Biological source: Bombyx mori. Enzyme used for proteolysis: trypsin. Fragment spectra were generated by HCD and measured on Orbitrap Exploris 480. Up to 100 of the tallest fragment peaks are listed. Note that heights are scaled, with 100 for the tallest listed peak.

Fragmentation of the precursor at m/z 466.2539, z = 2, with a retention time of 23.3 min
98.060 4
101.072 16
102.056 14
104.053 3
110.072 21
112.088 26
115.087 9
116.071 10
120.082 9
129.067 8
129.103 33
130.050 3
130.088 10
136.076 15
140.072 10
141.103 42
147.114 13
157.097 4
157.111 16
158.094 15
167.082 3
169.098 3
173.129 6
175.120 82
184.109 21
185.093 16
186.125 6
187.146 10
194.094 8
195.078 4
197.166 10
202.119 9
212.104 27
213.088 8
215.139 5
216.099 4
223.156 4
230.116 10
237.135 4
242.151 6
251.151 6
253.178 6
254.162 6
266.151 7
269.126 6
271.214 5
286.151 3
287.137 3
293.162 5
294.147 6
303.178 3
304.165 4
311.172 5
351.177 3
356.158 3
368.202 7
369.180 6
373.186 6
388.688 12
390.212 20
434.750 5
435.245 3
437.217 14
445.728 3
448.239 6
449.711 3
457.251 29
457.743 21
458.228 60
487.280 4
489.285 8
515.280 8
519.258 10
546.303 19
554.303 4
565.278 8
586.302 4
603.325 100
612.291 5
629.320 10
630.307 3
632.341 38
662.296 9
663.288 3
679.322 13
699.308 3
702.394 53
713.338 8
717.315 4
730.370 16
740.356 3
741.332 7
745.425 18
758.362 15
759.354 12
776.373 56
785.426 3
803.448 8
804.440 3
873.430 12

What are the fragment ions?
y1 +R 175.120, y2 +Q 303.178, y3 +S 390.212, y4 +V 489.285, y5 +G 546.303, y6 +G 603.325, y7 +V 702.394, y8 +T 803.448, b2 +QT 230.116, b7 629.320, y1-H2O 157.111, y1-NH3 158.094, y2-NH3 286.151, y3-NH3 373.186, y6-NH3 586.302, y6-H2O++ 293.162, y8-H2O 785.426, b2-H2O 212.104, b2-NH3 213.088, b3-H2O 311.172, b4-NH3 369.180, b8-NH3 740.356, a1 101.072, a2 202.119, prec-H2O++ 457.251, prec-NH3++ 457.743, immonium R-NH3 112.088

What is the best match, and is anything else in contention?
QTVGGVSQR 99%
Likely co-fragmented peptide: RPNFNER/2 at m/z 466.74, with b2 254.162, y2 304.165, y4 565.278, y5 679.322, b6 758.362, y6 776.373